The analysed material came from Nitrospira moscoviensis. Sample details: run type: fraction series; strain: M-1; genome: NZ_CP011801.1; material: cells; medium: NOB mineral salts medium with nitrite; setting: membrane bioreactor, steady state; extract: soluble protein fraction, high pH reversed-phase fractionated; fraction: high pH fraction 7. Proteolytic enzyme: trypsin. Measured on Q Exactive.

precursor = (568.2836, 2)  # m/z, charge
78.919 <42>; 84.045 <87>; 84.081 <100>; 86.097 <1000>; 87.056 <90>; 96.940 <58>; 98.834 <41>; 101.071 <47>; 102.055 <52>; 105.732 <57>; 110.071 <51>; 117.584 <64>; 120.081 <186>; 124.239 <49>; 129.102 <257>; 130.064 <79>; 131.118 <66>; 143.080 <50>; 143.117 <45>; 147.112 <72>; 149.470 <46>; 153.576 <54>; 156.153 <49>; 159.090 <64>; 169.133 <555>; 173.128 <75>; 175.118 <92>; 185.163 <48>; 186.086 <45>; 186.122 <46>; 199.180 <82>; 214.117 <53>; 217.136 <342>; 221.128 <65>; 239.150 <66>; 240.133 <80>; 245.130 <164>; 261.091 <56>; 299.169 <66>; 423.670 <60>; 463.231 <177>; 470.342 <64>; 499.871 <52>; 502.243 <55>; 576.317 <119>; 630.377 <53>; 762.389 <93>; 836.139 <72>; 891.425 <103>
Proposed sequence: LMEWLGQMK
Match confidence: 0.99
Theoretical neutral mass: 1134.5566 Da
Mass error: -3.5 ppm
Backbone bonds with an ion: 5 of 8
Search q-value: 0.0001
Protein: DNA mismatch repair protein MutS (mutS, A0A0K2GIR2)
Residues: 192-200
Organism: Nitrospira moscoviensis
Neutral mass: 1134.553 Da
Fragment assignments:
78.919 <42> [?]; 84.045 <87> [immonium E-H2O]; 84.081 <100> [immonium K-NH3]; 86.097 <1000> [immonium L/I]; 87.056 <90> [?]; 96.940 <58> [?]; 98.834 <41> [?]; 101.071 <47> [immonium Q]; 102.055 <52> [immonium E]; 105.732 <57> [?]; 110.071 <51> [?]; 117.584 <64> [?]; 120.081 <186> [?]; 124.239 <49> [?]; 129.102 <257> [y1-H2O]; 130.064 <79> [?]; 131.118 <66> [?]; 143.080 <50> [?]; 143.117 <45> [?]; 147.112 <72> [y1]; 149.470 <46> [?]; 153.576 <54> [?]; 156.153 <49> [?]; 159.090 <64> [immonium W]; 169.133 <555> [?]; 173.128 <75> [?]; 175.118 <92> [?]; 185.163 <48> [?]; 186.086 <45> [?]; 186.122 <46> [?]; 199.180 <82> [?]; 214.117 <53> [?]; 217.136 <342> [a2]; 221.128 <65> [?]; 239.150 <66> [?]; 240.133 <80> [?]; 245.130 <164> [b2]; 261.091 <56> [?]; 299.169 <66> [int LGQ]; 423.670 <60> [?]; 463.231 <177> [y4]; 470.342 <64> [?]; 499.871 <52> [?]; 502.243 <55> [?]; 576.317 <119> [y5]; 630.377 <53> [?]; 762.389 <93> [y6]; 836.139 <72> [?]; 891.425 <103> [y7]